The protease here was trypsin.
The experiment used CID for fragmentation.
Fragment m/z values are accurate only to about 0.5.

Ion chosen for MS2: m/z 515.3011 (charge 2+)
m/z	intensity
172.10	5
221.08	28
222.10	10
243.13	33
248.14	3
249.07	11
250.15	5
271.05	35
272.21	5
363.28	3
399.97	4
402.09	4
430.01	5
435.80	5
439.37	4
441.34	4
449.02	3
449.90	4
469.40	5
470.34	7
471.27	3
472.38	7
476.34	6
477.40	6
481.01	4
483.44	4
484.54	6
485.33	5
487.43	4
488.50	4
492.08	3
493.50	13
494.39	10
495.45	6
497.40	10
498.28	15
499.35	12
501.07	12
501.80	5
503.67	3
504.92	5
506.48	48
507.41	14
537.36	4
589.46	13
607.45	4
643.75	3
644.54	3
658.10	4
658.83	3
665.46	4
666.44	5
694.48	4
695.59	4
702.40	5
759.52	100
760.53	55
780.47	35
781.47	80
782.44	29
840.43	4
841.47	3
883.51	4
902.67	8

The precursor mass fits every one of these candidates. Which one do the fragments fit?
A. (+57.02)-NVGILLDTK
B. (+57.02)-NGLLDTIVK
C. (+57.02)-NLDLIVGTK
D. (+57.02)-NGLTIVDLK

A. The number of matched b and y ions is 12 for A, 3 for B, 6 for C and 3 for D.

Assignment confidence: probable, 85%
Matched peaks: y7 759.52, y7 isotope 760.53, precursor-18^2+ 506.48, b2 271.05, a2 243.13, y5 589.46, y4 476.34, b1 172.10, y6 702.40, b5-17 537.36, b8 883.51, b4 441.34, y2 248.14, y3 363.28